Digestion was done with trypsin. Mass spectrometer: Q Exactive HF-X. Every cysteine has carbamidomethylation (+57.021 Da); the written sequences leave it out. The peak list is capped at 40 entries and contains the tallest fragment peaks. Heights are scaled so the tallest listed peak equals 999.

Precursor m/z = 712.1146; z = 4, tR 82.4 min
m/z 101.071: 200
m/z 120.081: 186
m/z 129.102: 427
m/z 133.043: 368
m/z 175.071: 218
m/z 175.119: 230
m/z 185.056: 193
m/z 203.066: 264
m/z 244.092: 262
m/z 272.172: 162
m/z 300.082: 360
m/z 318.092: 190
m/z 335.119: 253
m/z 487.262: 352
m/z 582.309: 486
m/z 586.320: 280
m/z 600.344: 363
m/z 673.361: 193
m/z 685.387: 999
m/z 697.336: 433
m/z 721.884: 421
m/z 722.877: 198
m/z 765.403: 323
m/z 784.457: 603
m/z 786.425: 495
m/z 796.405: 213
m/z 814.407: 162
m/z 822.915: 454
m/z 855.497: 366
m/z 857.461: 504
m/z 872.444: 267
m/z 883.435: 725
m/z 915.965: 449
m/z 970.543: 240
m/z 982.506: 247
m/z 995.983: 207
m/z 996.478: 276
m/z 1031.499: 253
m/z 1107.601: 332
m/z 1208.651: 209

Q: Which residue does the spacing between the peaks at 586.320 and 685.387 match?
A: They sit 99.067 apart, and that matches valine (V) (residue mass 99.068).

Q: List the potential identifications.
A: KINTEVVACSVDSPHTHLAWINTPR
Estimated probability: 0.99

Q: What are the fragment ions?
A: 133.04 [imm C(cam)]; 175.07 [internal DS-28]; 175.12 [y1]; 185.06 [internal DS-18]; 203.07 [internal DS]; 272.17 [y2]; 487.26 [y4]; 586.32 [b5]; 600.34 [y5]; 673.36 [y11(2+)]; 685.39 [b6]; 721.88 [y12(2+)]; 765.40 [y13(2+)]; 784.46 [b7]; 786.43 [y6]; 814.41 [y14-17(2+)]; 822.92 [y14(2+)]; 855.50 [b8]; 857.46 [y7]; 872.44 [y15(2+)]; 915.97 [y16(2+)]; 970.54 [y8]; 995.98 [y17(2+)]; 996.48 [y17(2+) iso1]; 1031.50 [y18(2+)]; 1107.60 [y9]; 1208.65 [y10]